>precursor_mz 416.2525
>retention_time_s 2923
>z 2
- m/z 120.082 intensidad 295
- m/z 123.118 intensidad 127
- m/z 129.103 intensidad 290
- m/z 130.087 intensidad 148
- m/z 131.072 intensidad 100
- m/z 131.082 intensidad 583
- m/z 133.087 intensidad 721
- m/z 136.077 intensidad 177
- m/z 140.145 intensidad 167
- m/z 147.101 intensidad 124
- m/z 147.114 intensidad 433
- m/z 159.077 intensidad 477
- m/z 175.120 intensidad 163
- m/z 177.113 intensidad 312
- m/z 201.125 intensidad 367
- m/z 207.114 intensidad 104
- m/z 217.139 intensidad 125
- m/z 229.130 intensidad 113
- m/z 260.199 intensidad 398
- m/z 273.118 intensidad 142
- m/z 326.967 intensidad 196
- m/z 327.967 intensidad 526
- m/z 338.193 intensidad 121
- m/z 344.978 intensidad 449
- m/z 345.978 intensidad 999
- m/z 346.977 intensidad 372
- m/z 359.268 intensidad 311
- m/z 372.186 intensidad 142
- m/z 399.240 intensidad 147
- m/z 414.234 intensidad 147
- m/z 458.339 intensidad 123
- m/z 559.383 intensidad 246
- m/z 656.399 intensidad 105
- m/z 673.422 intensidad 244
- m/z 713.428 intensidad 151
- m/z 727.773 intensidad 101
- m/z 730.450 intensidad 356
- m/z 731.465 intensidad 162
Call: TGNTVVLK (99%)
Theoretical neutral mass: 830.4862 Da
Mass error: +5.1 ppm
Intensity explained: 40%
Cleavages seen: 7 of 7
Neutral mass: 830.490 Da
Peptide ends: one end was not made by the enzyme
Stretches of unproven order: none
Fragment annotation: y1 +K (147.114) | y2 +L (260.199) | y3 +V (359.268) | y4 +V (458.339) | y5 +T (559.383) | y6 +N (673.422) | y7 +G (730.450) | b2 +TG (159.077) | b3 +N (273.118) | y1-H2O (129.103) | y1-NH3 (130.087) | y6-NH3 (656.399) | y7-NH3 (713.428) | a2 (131.082) | internal NTVV (414.234)

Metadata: organism=Saccharomyces cerevisiae. Sample details: material: mitochondria; genotype: wild type; method: Orbitrap Exploris 480, DDA positive mode. enzyme=trypsin. Fragmentation technique: HCD.